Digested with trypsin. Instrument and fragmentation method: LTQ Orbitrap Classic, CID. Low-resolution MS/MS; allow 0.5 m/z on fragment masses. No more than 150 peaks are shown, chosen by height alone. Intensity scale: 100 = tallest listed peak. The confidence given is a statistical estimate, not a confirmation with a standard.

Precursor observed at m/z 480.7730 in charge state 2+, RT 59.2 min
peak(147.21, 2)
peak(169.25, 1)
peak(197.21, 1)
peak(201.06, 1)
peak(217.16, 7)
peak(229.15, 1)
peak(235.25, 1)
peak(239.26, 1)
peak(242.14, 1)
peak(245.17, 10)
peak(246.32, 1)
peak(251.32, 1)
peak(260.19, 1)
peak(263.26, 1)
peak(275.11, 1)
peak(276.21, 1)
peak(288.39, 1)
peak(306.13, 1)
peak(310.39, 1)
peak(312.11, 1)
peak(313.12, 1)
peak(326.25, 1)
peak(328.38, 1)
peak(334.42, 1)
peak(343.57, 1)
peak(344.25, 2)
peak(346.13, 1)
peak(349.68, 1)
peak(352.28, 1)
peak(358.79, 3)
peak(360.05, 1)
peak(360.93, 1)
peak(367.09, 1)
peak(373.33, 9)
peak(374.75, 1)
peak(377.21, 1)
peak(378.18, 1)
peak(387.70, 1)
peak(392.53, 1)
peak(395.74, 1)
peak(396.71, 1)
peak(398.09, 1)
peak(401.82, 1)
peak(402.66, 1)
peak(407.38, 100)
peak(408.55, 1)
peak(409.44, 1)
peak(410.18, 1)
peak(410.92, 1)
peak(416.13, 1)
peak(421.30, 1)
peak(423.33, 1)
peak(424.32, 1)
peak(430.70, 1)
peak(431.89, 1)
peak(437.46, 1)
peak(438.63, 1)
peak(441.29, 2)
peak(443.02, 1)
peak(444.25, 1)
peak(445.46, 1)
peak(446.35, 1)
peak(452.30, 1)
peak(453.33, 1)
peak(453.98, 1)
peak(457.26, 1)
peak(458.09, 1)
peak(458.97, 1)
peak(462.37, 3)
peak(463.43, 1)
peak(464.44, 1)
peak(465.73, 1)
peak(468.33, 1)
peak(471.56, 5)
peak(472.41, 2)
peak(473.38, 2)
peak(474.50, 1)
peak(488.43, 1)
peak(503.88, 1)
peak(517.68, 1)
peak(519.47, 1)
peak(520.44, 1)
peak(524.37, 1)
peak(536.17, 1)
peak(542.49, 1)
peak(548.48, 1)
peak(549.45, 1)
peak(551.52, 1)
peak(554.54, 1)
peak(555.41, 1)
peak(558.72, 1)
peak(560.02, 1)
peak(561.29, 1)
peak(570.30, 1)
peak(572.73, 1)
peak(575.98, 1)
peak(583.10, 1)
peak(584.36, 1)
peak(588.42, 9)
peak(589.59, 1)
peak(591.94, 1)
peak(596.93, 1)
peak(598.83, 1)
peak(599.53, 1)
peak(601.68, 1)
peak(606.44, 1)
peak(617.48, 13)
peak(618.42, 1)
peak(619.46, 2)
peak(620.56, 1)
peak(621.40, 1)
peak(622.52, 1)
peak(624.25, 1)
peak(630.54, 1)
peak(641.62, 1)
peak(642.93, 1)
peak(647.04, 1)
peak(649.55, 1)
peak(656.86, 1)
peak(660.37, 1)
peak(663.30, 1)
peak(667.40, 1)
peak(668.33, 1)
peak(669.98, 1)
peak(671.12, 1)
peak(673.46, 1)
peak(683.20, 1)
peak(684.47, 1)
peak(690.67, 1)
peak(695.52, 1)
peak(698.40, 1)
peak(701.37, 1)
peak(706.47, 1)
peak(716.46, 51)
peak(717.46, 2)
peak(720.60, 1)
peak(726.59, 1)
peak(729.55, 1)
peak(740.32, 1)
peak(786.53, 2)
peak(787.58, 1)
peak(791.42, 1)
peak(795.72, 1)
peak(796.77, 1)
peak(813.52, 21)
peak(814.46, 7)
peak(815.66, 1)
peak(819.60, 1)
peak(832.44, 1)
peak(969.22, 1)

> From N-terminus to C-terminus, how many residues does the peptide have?
8 residues.

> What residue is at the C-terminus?
K (lysine).

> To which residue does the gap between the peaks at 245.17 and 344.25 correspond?
Gap 99.08: valine (V), residue mass 99.07.

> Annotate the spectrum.
y3 = 373.33, y5 = 617.48, y6 = 716.46, y6^2 = 358.79, y7 = 813.52, y7^2 = 407.38, b2 = 245.17, b3 = 344.25, b5 = 588.42, b7 = 814.46, a2 = 217.16, b5 isotope = 589.59, y5 isotope = 618.42, y6 isotope = 717.46, b7 isotope = 815.66

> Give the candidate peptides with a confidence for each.
FPVEDLIK
Conf.: 99%

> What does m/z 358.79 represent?
The peak at m/z 358.79 is the ion y6^2, which here means the last 6 residues (VEDLIK), charge 2+.

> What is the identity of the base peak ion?
The peak at m/z 407.38 is assigned to y7^2, which represents the last 7 residues (PVEDLIK), charge 2+.

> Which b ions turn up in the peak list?
b2, b3, b5 and b7.

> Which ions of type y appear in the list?
y3, y5, y6 and y7.